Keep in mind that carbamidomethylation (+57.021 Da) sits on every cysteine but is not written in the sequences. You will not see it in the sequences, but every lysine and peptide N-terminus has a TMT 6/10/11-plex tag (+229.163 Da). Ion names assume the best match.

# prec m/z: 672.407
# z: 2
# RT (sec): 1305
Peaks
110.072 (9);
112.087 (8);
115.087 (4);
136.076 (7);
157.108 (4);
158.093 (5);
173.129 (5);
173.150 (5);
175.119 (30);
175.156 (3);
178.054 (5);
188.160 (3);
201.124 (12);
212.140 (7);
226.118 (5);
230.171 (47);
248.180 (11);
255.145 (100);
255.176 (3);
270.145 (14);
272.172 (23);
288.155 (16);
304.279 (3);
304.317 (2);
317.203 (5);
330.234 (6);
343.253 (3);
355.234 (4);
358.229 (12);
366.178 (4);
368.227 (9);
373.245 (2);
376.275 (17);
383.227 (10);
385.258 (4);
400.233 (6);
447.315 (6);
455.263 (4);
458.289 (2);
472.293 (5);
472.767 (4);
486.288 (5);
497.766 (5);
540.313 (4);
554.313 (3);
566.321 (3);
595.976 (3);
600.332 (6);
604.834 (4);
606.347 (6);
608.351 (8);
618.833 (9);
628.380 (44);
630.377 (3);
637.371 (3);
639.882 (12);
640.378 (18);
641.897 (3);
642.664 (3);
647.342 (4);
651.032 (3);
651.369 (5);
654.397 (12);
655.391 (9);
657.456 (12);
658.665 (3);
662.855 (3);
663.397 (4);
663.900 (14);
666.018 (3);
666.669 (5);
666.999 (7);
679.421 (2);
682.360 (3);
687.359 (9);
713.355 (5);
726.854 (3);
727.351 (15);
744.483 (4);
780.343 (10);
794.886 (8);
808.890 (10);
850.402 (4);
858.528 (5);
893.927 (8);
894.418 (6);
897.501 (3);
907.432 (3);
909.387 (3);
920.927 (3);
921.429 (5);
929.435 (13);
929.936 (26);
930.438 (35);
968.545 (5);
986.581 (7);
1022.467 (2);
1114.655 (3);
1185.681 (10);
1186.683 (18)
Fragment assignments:
376.28	y1 +K
447.32	y2 +A
657.46	y4 +PL
744.48	y5 +S
858.53	y6 +N
986.58	y7 +Q
358.23	b1 +Q
486.29	b2 +Q
600.33	b3 +N
687.36	b4 +S
897.50	b6 +PL
968.55	b7 +A
330.23	a1
458.29	a2
663.40	precursor-H2O²⁺
663.90	precursor-NH3²⁺
230.17	tag ion
Hits:
  QQNSPLAK - very likely, 90%
Monoisotopic mass: 1342.7974 Da
Intensity explained: 19%
Bond coverage: 6 of 7
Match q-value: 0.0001
Source protein: Misshapen-like kinase 1 (Mink1, F1LP90)
Species: Rattus norvegicus

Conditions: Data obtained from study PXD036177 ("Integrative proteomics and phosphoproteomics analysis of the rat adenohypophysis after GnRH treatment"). Sample organism: Rattus norvegicus. Conditions of this sample: material: adenohypophysis; multiplexed conditions: negative control and GnRH (gonadorelin) treated. The peptides result from digestion with trypsin. Mass spectrometer Q Exactive HF, fragmentation HCD.